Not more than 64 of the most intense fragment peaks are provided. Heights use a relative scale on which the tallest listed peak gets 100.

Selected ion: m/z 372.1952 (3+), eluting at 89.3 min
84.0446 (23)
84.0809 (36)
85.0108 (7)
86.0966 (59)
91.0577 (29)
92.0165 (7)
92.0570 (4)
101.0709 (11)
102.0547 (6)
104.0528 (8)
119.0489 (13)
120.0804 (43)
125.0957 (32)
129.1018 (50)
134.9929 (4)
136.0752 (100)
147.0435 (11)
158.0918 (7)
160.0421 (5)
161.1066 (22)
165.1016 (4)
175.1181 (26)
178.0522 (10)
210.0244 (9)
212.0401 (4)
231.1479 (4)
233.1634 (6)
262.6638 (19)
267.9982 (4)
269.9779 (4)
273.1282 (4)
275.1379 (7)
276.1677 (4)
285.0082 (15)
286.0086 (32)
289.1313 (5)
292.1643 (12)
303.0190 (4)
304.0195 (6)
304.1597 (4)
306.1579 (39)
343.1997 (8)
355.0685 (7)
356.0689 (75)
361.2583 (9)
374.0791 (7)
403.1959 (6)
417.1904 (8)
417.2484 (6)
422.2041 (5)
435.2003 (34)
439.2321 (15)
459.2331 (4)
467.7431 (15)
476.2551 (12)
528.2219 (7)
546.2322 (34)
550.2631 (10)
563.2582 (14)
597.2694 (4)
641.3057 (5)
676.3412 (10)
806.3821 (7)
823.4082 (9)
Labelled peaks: Imm-Y (136.0752) | Imm-L/I (86.0966) | Imm-F (120.0804) | y2 (306.1579) | Imm-K-NH3 (84.0809) | y4-NH3 (546.2322) | y3 (435.2003) | y1 (175.1181) | Imm-E-H2O (84.0446) | b3 (439.2321) | y7-NH3 2+ (467.7431) | y4 (563.2582) | y7 2+ (476.2551) | b2 (292.1643) | Imm-Q (101.0709) | y5 (676.3412) | y6 (823.4082) | y3-H2O (417.1904) | Imm-M (104.0528) | y1-NH3 (158.0918) | y6-NH3 (806.3821) | b2-NH3 (275.1379) | Imm-E (102.0547) | b3-NH3 (422.2041) | y2-NH3 (289.1313) | int(KF) (276.1677) | y4-H2O 2+ (273.1282)
Leading candidate: YKFLQEMR
Match confidence: high
Lower-ranked matches: n/a
Molecular formula: C51H79N13O13S; Precursor mass error: -0.3 ppm; Matched intensity: 55%; Backbone bonds with an ion: 7 of 7; Precursor neutral mass: 1113.564 Da; Residues the ladder does not order: none

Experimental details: Species listed for the study: Homo sapiens and Mus musculus. The proteins had been digested by trypsin. The mass spectrometer used for acquisition was Q Exactive.